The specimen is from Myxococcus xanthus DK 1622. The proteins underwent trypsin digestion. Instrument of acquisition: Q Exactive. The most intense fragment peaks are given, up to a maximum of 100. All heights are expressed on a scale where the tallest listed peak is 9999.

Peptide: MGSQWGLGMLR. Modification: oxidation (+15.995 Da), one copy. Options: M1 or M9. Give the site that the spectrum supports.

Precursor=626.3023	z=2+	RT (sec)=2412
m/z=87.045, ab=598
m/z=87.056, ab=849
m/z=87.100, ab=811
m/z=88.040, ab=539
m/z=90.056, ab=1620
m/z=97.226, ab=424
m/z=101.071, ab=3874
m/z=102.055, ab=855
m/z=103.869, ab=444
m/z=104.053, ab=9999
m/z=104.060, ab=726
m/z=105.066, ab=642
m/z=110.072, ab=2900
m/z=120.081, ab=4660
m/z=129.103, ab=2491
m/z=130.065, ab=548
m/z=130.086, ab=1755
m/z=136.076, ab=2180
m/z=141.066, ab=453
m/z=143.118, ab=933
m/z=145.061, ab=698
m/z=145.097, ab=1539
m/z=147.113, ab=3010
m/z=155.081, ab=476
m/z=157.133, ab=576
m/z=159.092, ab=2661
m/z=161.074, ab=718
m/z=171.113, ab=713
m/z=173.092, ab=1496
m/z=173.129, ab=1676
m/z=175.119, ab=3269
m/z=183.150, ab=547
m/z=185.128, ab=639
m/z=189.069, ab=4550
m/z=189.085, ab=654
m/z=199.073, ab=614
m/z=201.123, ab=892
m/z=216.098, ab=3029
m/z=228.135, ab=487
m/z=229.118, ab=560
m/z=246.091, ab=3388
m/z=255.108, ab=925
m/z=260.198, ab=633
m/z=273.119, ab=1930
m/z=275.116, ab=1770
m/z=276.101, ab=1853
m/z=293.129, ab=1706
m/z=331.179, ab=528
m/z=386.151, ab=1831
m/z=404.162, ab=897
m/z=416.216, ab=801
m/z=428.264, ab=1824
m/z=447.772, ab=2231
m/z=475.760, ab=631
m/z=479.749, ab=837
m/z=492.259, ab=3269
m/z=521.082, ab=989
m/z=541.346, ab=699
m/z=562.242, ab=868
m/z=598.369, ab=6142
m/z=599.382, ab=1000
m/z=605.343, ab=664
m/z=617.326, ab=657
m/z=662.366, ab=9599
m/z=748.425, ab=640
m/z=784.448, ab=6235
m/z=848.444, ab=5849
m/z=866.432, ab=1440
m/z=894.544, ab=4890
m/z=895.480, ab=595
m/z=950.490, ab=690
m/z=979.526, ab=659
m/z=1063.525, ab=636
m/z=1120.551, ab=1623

Ion(s) b2 at 189.069, y6 at 662.366 and y7 at 848.444: match for M9, no match for M1. With the modification at M9, the peptide reads MGSQWGLGM[Oxidation]LR.

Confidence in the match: 99%
Assignments: 175.119 = y1, 492.259 = y4, 605.343 = y5, 662.366 = y6, 848.444 = y7, 1063.525 = y9, 1120.551 = y10, 189.069 = b2, 276.101 = b3, 404.162 = b4, 428.264 = y4-CH4SO, 541.346 = y5-CH4SO, 598.369 = y6-CH4SO, 784.448 = y7-CH4SO, 416.216 = y7-NH3++, 386.151 = b4-H2O, 161.074 = a2, 228.135 = internal-GLG, 255.108 = internal-GSQ-H2O, 273.119 = internal-GSQ, 101.071 = Imm-Q, 104.053 = Imm-M, 159.092 = Imm-W